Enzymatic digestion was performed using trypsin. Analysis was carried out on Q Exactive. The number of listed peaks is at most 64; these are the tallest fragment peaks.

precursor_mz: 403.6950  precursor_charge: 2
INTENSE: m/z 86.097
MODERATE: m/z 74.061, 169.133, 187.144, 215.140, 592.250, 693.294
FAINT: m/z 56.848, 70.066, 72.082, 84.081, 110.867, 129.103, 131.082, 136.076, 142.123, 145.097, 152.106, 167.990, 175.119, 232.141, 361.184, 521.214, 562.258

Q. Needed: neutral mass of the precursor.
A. A neutral mass of 805.375 Da follows from (m/z − 1.00728) × 2.

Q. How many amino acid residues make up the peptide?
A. Residues: 7.

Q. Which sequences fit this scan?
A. LTAC[Carbamidomethyl]EGR (confidence 99%)

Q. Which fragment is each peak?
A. imm T (74.06) | imm L/I (86.10) | y1 (175.12) | a2 (187.14) | b2 (215.14) | y2 (232.14) | y3 (361.18) | y4 (521.21) | y5 (592.25) | y6 (693.29)

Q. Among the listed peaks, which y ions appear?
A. y1, y2, y3, y4, y5 and y6.

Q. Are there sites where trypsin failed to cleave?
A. Missed cleavages: none.

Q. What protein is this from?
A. V-type h-ATPase subunit (THAPSDRAFT_29117, B8C6R8, Thalassiosira pseudonana), residues 176 to 182.